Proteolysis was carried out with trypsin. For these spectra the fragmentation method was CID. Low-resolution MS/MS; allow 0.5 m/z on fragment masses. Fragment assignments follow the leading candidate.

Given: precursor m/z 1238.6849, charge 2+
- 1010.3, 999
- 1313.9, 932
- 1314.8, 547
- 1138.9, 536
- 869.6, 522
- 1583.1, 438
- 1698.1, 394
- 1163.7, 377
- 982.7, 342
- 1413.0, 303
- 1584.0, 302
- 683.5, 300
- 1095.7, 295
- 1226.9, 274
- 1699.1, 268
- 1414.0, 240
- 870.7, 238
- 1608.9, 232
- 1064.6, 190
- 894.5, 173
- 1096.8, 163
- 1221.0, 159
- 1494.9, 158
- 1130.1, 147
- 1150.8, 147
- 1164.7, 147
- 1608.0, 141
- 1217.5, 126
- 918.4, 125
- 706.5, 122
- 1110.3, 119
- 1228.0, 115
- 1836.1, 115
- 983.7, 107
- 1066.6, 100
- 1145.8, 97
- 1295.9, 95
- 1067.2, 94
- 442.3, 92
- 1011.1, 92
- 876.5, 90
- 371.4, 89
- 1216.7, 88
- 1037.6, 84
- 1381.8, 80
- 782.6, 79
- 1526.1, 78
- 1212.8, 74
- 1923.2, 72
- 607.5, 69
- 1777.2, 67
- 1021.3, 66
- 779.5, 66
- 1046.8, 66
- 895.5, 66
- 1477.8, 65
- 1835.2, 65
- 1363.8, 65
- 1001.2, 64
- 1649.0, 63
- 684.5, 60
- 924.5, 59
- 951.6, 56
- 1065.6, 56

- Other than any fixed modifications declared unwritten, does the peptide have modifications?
  The answer is no.

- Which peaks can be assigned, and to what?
  y3 (371.4); y4 (442.3); y6 (683.5); y6 13C (684.5); b8 (779.5); y7 (782.6); y8 (869.6); y8 13C (870.7); b9-H2O (876.5); b9 (894.5); b9 13C (895.5); y17++ (918.4); b10 (951.6); y9 (982.7); y9 13C (983.7); y19-H2O++ (1001.2); y19++ (1010.3); b11 (1064.6); b11 13C (1065.6); y20++ (1066.6); y10 (1095.7); y10 13C (1096.8); y21++ (1110.3); y22++ (1138.9); b12-H2O (1145.8); b12 (1163.7); b12 13C (1164.7); y11 (1226.9); y11 13C (1228.0); y12-H2O (1295.9); y12 (1313.9); y12 13C (1314.8); b14-H2O (1363.8); b14 (1381.8); y13 (1413.0); y13 13C (1414.0); b15-NH3 (1477.8); b15 (1494.9); y14 (1526.1); y15 (1583.1); y15 13C (1584.0); b16 (1608.0); y16 (1698.1); y16 13C (1699.1); y17 (1835.2)

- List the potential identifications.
  #1 TVGSLPSHDGLVSMLLSVLQAPVR - 0.99

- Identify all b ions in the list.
  b8, b9, b10, b11, b12, b14, b15 and b16.